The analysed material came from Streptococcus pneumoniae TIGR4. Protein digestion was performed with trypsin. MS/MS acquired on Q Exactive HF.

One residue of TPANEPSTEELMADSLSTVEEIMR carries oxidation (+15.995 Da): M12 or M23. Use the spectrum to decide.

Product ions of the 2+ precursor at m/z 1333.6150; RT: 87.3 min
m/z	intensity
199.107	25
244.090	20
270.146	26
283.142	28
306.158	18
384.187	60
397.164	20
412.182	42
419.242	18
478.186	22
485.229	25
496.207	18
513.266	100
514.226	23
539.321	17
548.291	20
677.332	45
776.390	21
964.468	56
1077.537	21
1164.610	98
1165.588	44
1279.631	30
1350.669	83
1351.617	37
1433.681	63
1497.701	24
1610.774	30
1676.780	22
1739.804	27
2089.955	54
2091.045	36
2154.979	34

So it is M12: TPANEPSTEELM[Oxidation]ADSLSTVEEIMR. When tested against y8 at 964.468, y10 at 1164.610 and y12 at 1350.669, the placement at M12 holds and the placement at M23 does not.

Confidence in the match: almost certain
Fragment annotation: 199.107 b2 | 244.090 internal NE | 270.146 b3 | 283.142 internal PAN | 306.158 y2 | 384.187 b4 | 412.182 internal PANE | 419.242 y3 | 496.207 b5-17 | 548.291 y4 | 677.332 y5 | 776.390 y6 | 964.468 y8 | 1164.610 y10 | 1279.631 y11 | 1350.669 y12 | 1497.701 y13 | 1610.774 y14 | 1739.804 y15